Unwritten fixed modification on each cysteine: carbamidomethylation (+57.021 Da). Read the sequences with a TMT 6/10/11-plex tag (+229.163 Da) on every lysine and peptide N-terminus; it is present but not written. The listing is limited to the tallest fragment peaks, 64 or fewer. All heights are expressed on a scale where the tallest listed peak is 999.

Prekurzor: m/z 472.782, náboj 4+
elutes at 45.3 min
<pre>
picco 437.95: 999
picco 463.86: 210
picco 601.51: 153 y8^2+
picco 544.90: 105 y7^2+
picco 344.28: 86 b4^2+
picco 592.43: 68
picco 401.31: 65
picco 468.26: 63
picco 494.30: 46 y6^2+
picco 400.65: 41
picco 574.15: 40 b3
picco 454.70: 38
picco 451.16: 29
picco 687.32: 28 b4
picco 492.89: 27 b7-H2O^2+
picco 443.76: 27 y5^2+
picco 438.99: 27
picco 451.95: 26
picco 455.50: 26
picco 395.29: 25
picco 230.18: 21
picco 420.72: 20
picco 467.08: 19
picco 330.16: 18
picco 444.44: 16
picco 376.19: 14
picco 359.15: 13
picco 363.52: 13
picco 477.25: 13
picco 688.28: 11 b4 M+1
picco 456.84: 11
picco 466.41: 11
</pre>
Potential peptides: {"ACLILTTQREPK": 0.99}
Elemental formula: C77[13C]8H148N20[15N]2O23S
Calculated mass: 1887.1017 Da
Matched intensity: 23%
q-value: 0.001
From protein: Serine/threonine-protein kinase mTOR (Mtor, Q9JLN9)
Residues: 215-226
Observed mass: 1887.099 Da
Residues the ladder does not order: A1-L3, Q8-K12

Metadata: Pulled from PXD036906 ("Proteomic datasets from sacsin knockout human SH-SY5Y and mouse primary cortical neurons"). The sample was prepared from Mus musculus. The digestion used trypsin. Fragmentation = CID. Low-resolution MS/MS; allow 0.5 m/z on fragment masses.